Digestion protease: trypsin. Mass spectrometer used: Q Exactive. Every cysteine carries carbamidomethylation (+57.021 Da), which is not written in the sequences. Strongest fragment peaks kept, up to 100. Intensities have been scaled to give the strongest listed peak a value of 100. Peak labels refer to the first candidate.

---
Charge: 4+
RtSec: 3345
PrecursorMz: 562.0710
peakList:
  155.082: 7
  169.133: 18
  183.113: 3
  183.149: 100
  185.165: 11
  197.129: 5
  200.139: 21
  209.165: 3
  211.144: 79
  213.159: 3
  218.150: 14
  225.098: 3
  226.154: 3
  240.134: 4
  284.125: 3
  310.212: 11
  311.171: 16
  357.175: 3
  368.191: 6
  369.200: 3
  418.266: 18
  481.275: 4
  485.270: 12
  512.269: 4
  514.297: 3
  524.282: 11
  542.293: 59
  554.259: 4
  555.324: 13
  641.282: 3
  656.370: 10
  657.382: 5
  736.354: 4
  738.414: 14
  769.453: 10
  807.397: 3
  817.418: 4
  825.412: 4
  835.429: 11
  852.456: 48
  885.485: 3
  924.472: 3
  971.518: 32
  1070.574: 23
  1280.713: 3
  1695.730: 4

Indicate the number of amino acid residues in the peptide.
Its length is 22 residues.

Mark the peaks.
mz,ion
218.150,y2 +AK
418.266,y4 +SI
555.324,y5 +H
656.370,y6 +T
769.453,y7 +L
971.518,y9 +SD
1070.574,y10 +V
1280.713,y12 +PL
485.270,b5
542.293,b6 +G
738.414,b8 +PV
852.456,b9 +N
200.139,y2-18
240.134,b2-18
524.282,b6-18
311.171,b7-18(2+)
835.429,b9-17
514.297,a6
155.082,internal-GP
169.133,internal-PV-28
183.149,internal-IP-28
185.165,internal-LV-28
197.129,internal-PV
211.144,internal-IP
213.159,internal-LV
225.098,internal-HS
310.212,internal-PLV
357.175,internal-EGGL
368.191,internal-GPVN
512.269,internal-PLVSD

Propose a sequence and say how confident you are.
KEGGLGPVNIPLVSDLTHSIAK, probability 0.99

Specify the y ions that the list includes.
y2, y4, y5, y6, y7, y9, y10 and y12.

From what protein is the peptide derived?
Peroxiredoxin-2 (prdx2.L, Q6ING3), residues 96 to 117; it is shared, with other genes numbering 1.